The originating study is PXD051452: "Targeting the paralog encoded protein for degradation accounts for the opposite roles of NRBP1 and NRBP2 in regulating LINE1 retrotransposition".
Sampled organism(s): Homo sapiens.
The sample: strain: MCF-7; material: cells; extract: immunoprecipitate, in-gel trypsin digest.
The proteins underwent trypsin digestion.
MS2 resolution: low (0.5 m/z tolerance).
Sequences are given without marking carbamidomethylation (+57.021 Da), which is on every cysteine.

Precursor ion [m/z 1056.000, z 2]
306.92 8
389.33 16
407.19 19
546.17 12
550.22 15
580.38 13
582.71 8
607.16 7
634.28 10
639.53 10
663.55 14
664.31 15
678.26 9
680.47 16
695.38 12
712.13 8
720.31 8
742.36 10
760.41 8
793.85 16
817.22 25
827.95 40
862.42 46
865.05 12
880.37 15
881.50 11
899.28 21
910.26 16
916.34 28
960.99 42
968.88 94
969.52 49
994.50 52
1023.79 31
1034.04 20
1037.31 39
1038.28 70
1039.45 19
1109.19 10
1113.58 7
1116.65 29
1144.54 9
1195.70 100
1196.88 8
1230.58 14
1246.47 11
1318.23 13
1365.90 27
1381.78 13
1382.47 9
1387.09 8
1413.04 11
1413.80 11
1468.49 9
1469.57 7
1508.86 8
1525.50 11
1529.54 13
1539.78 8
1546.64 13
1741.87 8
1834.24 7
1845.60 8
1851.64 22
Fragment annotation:
407.19,y3
680.47,y6
1195.70,y11
1381.78,y13
1468.49,y14
1525.50,y15
968.88,y19++
817.22,b9
916.34,b10
1116.65,b12
1230.58,b13
1546.64,b16
1851.64,b19
389.33,y3-H2O
1508.86,y15-NH3
712.13,b8-H2O
899.28,b10-NH3
1529.54,b16-NH3
1196.88,y11 isotope
1469.57,y14 isotope
ID: SSPVSQGSSVSLNSNDSAM(+15.99)LK [0.99]
Formula: C84H143N25O36S; Monoisotopic mass: 2109.9848 Da; Explained intensity: 38%; Organism: Homo sapiens; Neutral mass: 2109.985 Da; Order not fixed by the main ion series: P3-Q6, S11-L12, S14-N15, S17-A18, L20-K21